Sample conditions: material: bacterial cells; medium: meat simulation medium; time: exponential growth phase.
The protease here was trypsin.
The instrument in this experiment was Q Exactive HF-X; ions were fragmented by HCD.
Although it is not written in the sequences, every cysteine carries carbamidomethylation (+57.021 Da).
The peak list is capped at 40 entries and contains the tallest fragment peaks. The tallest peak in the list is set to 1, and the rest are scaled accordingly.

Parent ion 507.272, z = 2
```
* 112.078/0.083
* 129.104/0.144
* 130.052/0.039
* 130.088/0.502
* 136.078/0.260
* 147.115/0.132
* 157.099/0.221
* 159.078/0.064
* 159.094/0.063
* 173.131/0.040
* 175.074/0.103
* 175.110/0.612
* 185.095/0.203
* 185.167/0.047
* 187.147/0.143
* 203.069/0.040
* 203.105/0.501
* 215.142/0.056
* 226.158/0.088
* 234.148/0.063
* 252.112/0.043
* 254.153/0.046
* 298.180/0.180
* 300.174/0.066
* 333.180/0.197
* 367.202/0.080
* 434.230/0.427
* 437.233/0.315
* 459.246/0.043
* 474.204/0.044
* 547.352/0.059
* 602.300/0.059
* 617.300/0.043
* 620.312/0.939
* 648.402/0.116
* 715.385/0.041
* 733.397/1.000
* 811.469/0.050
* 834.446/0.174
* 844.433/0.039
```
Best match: DSYTTIVSK
Probability: 90%
Mods: none | Elemental formula: C44H72N10O17 | Theoretical neutral mass: 1012.5077 Da | Intensity explained: 21% | From protein: LCP family protein (RAK27_08945, A0AAW9K5X0) | Residues: 126-134
Assigned peaks: y1 = 147.115, y2 = 234.148, y5 = 547.352, y6 = 648.402, y7 = 811.469, b2 = 203.069, y1-H2O = 129.104, y1-NH3 = 130.088, y4-NH3++ = 215.142, a2 = 175.074, immonium Y = 136.078